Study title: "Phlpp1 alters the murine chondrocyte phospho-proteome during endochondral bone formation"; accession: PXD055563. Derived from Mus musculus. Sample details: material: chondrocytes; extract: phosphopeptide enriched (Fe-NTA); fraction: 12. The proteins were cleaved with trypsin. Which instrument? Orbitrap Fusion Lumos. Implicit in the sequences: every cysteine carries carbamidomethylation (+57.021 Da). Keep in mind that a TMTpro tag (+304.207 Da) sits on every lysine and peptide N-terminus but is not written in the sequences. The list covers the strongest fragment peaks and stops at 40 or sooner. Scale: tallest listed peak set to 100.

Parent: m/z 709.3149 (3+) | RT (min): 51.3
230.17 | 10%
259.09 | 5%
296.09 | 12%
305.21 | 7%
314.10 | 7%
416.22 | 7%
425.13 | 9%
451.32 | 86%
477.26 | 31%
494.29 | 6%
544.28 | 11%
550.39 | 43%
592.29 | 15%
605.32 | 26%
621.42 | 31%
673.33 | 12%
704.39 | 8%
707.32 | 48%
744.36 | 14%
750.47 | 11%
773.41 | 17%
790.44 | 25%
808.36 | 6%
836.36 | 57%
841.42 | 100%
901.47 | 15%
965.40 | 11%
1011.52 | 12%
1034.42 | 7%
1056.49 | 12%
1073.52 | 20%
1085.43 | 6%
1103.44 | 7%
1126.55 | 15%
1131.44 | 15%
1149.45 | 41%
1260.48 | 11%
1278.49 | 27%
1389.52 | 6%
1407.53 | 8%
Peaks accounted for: 451.32 is y1 +K | 550.39 is y2 +V | 621.42 is y3 +A | 750.47 is y4 +E | 477.26 is b2 +GD | 592.29 is b3 +D | 707.32 is b4 +D | 836.36 is b5 +E | 965.40 is b6 +E | 1034.42 is b7-98 | 1149.45 is b8-98 | 1278.49 is b9-98 | 1407.53 is b10-98 | 808.36 is a5 | 259.09 is int EE | 305.21 is intact tag
Ranked matches: {"GDDDEES[+79.9663]DEEAVK": "99%"}
PTMs: phosphorylation on S7
Formula: C71[13C]14H135N16[15N]4O40P
Theoretical neutral mass: 2124.9233 Da
Matched intensity: 53%
Cleavages seen: 9 of 12
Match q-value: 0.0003
Protein's organism: Mus musculus
Observed mass: 2124.923 Da
Residues whose order the peaks leave open: G1-D2, S7-E9